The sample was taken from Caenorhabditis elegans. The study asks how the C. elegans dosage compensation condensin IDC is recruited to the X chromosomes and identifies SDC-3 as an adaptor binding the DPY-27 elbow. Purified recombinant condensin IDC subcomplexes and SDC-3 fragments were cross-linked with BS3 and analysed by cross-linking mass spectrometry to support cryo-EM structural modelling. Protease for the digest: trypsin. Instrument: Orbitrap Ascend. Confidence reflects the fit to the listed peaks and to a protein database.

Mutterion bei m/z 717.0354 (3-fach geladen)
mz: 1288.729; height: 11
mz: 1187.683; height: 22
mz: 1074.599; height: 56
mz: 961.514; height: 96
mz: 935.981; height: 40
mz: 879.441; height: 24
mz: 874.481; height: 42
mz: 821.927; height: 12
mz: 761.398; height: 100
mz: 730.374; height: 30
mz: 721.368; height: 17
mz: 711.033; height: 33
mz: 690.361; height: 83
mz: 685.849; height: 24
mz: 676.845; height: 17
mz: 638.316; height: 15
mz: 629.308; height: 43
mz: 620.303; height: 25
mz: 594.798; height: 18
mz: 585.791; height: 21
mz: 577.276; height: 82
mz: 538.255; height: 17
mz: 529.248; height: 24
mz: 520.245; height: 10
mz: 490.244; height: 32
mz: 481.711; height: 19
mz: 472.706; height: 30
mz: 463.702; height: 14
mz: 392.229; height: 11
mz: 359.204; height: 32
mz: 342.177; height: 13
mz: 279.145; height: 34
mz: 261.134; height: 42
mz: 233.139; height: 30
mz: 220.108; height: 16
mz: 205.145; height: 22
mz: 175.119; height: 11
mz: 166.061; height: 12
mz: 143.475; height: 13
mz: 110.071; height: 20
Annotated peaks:
imm H 110.071
y1 175.119
y3-NH3 342.177
y3 359.204
b8-H2O 2+ 472.706
b8 2+ 481.711
y4 490.244
b9-H2O 2+ 529.248
b9 2+ 538.255
y5 577.276
b10-H2O 2+ 585.791
b10 2+ 594.798
b11-H2O 2+ 629.308
b11 2+ 638.316
b12-H2O 2+ 685.849
y6 690.361
precursor-H2O 3+ 711.033
b13-H2O 2+ 721.368
b13 2+ 730.374
y7 761.398
y15 2+ 821.927
y8 874.481
y9 961.514
y10 1074.599
y11 1187.683
y12 1288.729
Assignment: [Carbamyl]-VHINGC[Carbamidomethyl]HTLLSLALSMPSR - 0.35